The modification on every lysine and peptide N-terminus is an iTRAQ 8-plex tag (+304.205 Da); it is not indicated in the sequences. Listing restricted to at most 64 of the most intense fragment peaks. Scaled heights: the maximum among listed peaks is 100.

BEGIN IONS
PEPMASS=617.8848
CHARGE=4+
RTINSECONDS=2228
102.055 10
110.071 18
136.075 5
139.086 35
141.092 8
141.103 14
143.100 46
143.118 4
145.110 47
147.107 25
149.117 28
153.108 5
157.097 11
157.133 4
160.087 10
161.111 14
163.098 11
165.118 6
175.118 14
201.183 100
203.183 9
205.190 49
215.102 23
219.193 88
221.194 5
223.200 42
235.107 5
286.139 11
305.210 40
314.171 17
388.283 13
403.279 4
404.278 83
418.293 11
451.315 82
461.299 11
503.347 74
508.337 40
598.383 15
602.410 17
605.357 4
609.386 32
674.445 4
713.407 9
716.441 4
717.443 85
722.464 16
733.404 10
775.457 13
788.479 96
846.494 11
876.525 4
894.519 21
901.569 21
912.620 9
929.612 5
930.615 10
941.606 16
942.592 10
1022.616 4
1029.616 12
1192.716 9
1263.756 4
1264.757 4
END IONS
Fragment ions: {"451.315": "y1 +K", "508.337": "y2 +G", "609.386": "y3 +T", "722.464": "y4 +L", "894.519": "y6 +GD", "404.278": "b1 +V", "503.347": "b2 +V", "602.410": "b3 +V", "717.443": "b4 +D", "788.479": "b5 +A", "901.569": "b6 +L", "1029.616": "b8 +AG", "286.139": "internal VDA", "314.171": "internal VVD", "605.357": "internal KGD", "674.445": "internal AGLK", "305.210": "whole tag"}
Peptide: VVVDALAGLKGDLTGK
Conf.: 99%
Modifications: only the fixed ones | Formula: C90[13C]21H194N27[15N]3O31 | Monoisotopic mass: 2467.5142 Da | Precursor error: -1.7 ppm | Share of listed intensity explained: 45% | Backbone bonds with an ion: 12 of 15 | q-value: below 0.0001 | Source protein: Creatine kinase U-type, mitochondrial (A0A3Q1FIJ3) | Protein positions: 189-204 | Species: Acanthochromis polyacanthus | Neutral mass: 2467.510 Da | Stretches of unproven order: A7-G8, L9-K10, G11-D12

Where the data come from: The biological material was derived from Acanthochromis polyacanthus. Recorded for this sample: material: whole brain; time: juvenile, 5 weeks old; extract: protein, tryptic peptides, SCX fractionated; mixed channels: control and elevated CO2 (short-term, long-term, inter-generational) for sensitive and tolerant parental phenotypes. Enzyme used for proteolysis: trypsin. For these measurements the instrument was Q Exactive HF.